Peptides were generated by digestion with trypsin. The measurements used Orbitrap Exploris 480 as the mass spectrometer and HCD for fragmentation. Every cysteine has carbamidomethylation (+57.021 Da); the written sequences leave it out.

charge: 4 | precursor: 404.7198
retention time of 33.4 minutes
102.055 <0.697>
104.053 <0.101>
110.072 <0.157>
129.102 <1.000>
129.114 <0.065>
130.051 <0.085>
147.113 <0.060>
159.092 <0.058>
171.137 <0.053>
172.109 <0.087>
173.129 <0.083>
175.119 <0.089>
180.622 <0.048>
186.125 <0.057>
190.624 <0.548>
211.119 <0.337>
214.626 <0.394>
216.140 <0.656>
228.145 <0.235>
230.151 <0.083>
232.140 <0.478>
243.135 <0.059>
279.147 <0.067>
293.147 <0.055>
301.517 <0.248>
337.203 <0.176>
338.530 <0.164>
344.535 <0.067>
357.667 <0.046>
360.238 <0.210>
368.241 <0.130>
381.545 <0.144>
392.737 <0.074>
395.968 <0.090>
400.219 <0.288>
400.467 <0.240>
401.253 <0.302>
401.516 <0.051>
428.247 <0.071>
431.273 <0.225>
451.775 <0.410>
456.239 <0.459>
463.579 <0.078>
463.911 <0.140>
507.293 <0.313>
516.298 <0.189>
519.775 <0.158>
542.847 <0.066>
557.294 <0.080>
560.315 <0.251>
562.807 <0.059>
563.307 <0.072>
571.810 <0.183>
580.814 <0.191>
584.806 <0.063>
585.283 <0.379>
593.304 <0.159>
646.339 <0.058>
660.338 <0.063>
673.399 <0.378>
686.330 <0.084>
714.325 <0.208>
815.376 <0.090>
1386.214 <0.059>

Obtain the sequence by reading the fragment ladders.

Taking the precursor at m/z 404.7198 with its charge of 4+, we get a neutral mass of 1614.850 Da.

For the y series, read from the C-terminus and start from water plus a proton (19.018):
y1 175.119: +156.101 = R
y2 232.140: +57.021 = G
y3 360.238: +128.098 = K
y4 431.273: +71.035 = A
y5 560.315: +129.042 = E
y6 673.399: +113.084 = L/I
Delta (MH+ - last y): 942.46 = an unresolved gap

b series, reading in from the N-terminus, initial value a proton (1.007):
b2 228.145: +227.138 = maybe A + R, or L/I + N, or Q + V; order not shown
b4 456.239: +228.094 = maybe D + L/I, or E + V, or M + P, or N + N; order not shown
b5 585.283: +129.044 = E
b6 714.325: +129.042 = E
b7 815.376: +101.051 = T

Given the precursor mass, the b ion at 815.376 and the y ion at 673.399 break bonds that are 128.09 apart: K

Reading, N- to C-terminus: <227.138><228.094>EETKLEAKGR (unresolved stretches are given as masses). Leu and Ile weigh the same, so both are written L.

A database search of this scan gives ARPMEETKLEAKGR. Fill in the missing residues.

Gap 227.138 -> AR (227.138)
Gap 228.094 -> PM (228.093)
Total: 1614.851 Da calculated, 1614.850 Da from the precursor.

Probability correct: 0.99
Peak identities: 102.055 (imm(E)), 216.140 (y_4^2+), 232.140 (y_2), 456.239 (b_4), 451.775 (y_8^2+), 585.283 (b_5), 673.399 (y_6), 211.119 (b_2-NH3), 507.293 (y_9-H2O^2+), 401.253 (y_7^2+), 400.219 (precursor-H2O^4+), 560.315 (y_5), 301.517 (y_8^3+), 400.467 (precursor-NH3^4+), 228.145 (b_2), 431.273 (y_4), 360.238 (y_3), 714.325 (b_6), 580.814 (y_10^2+), 516.298 (y_9^2+), 571.810 (y_10-H2O^2+), 337.203 (y_6^2+), 593.304 (b_10^2+), 519.775 (b_9-H2O^2+), 104.053 (imm(M)), 815.376 (b_7), 175.119 (y_1), 172.109 (y_3-NH3^2+), 686.330 (a_6), 230.151 (internal-TK), 463.579 (y_12^3+), 392.737 (y_7-NH3^2+), 428.247 (a_4), 344.535 (y_9^3+), 129.114 (imm(R)), 243.135 (internal-LE), 646.339 (y_11^2+), 186.125 (internal-KG), 293.147 (b_5^2+), 180.622 (y_3^2+), 357.667 (b_6^2+)